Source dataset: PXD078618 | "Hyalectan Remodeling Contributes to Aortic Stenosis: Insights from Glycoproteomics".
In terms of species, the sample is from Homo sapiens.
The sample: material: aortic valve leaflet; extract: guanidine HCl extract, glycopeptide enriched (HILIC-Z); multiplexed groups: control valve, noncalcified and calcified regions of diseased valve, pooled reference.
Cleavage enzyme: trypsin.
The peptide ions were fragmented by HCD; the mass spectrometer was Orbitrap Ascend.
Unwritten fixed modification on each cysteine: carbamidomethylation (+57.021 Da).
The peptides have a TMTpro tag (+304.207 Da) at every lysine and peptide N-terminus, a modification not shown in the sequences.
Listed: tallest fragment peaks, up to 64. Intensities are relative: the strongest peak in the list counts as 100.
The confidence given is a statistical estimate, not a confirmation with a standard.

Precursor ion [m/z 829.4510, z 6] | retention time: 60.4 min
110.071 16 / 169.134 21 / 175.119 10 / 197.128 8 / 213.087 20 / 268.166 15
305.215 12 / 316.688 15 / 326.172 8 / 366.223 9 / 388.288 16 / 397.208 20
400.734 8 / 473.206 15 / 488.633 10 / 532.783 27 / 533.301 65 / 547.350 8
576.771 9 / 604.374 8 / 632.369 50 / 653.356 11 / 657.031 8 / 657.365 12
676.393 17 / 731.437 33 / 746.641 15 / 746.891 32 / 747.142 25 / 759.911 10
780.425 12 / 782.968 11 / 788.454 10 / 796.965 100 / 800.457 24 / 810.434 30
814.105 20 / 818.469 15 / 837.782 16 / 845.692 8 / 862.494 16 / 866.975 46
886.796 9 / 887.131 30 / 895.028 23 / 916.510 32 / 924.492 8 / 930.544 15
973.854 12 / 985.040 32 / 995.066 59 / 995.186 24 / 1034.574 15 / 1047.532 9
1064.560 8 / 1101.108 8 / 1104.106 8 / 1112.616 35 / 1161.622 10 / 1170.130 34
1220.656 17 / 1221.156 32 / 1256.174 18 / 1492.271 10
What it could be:
1. NNVVSVNKEPVAEPDIM(+15.99)ATN(+0.98)GVVHVITNVLQPPANRPQER, 85%
2. NNVVSVNKEPVAEP(+15.99)DIMATN(+0.98)GVVHVITNVLQPPANRPQER, 10%
Too few site-determining ions to place the modification firmly.
Mods: oxidation on M17 and deamidation on N20
Elemental formula: C203[13C]14H358N58[15N]4O68S
Calculated monoisotopic mass: 4970.6533 Da
Precursor mass error: +1.8 ppm
Explained intensity: 83%
Cleavages seen: 23 of 39
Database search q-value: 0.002
Organism: Homo sapiens
Stretches of unproven order: N1-N2, V6-E9, P10-V11, P14-D15, G21-V22, N28-V29, L30-Q31, P32-E39
Fragment ions (best match): 110.071 Imm-H, 169.134 internal-PV-CO, 175.119 y1, 197.128 internal-PV, 213.087 internal-PD, 268.166 internal-PVA, 305.215 whole tag, 326.172 internal-EPV, 397.208 internal-EPVA, 473.206 internal-PDIM(+15.99), 532.783 y9^2, 533.301 b2, 547.350 internal-NK, 604.374 a3, 632.369 b3, 653.356 y11^2, 657.031 y17^3, 657.365 y17^3 isotope, 676.393 internal-NKE, 731.437 b4, 759.911 y13^2, 780.425 y21^3, 788.454 b9-NH3^2, 796.965 b9^2, 800.457 b5-H2O, 810.434 y14^2, 814.105 y22^3, 818.469 b5, 837.782 y23^3, 866.975 y15^2, 886.796 y24^3, 895.028 b11^2, 916.510 y16^2, 924.492 y25^3, 930.544 b12^2, 985.040 y17^2, 995.066 b13^2, 995.186 y27^3, 1034.574 y18^2, 1047.532 y9-NH3, 1064.560 y9, 1101.108 b15^2, 1104.106 y20-NH3^2, 1112.616 y20^2, 1161.622 y21-NH3^2, 1170.130 y21^2, 1220.656 y22^2, 1221.156 y22^2 isotope, 1256.174 y23^2, 1492.271 y27^2